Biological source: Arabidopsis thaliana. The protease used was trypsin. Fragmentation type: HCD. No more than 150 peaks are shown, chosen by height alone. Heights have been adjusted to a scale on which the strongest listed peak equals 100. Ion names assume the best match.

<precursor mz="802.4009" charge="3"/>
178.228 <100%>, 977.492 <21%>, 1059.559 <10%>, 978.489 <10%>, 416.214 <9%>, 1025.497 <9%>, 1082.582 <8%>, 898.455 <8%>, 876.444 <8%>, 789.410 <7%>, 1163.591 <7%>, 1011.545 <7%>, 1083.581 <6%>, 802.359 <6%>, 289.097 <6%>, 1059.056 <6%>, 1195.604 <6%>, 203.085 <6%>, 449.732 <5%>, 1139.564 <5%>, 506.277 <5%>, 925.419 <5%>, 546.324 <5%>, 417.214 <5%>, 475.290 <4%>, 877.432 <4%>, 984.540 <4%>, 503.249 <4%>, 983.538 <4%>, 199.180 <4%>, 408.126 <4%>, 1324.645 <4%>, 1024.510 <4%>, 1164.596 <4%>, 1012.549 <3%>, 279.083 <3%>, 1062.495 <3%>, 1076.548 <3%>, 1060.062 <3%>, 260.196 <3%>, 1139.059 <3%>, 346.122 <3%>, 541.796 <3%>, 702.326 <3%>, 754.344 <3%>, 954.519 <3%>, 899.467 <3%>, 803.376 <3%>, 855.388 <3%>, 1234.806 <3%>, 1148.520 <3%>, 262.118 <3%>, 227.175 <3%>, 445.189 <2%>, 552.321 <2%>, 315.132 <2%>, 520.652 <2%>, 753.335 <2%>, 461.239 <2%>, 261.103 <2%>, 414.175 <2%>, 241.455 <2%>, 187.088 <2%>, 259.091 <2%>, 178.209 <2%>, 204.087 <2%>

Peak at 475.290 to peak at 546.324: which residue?
The distance between the peaks is 71.034, which fits the residue mass of alanine (A), 71.037.

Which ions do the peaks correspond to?
260.196 [y(2) +LK] | 475.290 [y(4) +SQ] | 546.324 [y(5) +A] | 789.410 [y(7) +NE] | 876.444 [y(8) +S] | 977.492 [y(9) +T] | 1076.548 [y(10) +V] | 1163.591 [y(11) +S] | 1059.056 [y(20)^2+] | 1139.059 [y(21)^2+ +C[+57.0215]] | 289.097 [b(2) +[+57.0215]-AC[+57.0215]] | 346.122 [b(3) +G] | 445.189 [b(4) +V] | 702.326 [b(6) +TR] | 898.455 [b(8) +PV] | 449.732 [b(8)^2+] | 1011.545 [b(9) +I] | 506.277 [b(9)^2+] | 1082.582 [b(10) +A] | 541.796 [b(10)^2+] | 261.103 [a(2)] | 315.132 [int NEA] | 978.489 [y(9) M+1] | 1012.549 [b(9) M+1] | 1059.559 [y(20)^2+ M+1] | 1060.062 [y(20)^2+ M+2] | 1083.581 [b(10) M+1] | 1139.564 [y(21)^2+ M+1] | 1164.596 [y(11) M+1]

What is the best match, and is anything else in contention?
[+57.0215]-AC[+57.0215]GVTRPVIAC[+57.0215]SVTSNEASQLK
Certainty: 85%
Alternative assignments: -

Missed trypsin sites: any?
None were missed.

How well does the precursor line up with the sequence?
The calculated value is m/z 802.4019, and the resulting error is -1.2 ppm.

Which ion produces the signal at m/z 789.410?
Identity of m/z 789.410: y(7) - the last 7 residues (NEASQLK), charge 1+.

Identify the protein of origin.
Ribosomal protein L7Ae/L30e/S12e/Gadd45 family protein (At5g20160, F4K455), residues 124 to 145 (other genes whose proteins hold it: 4).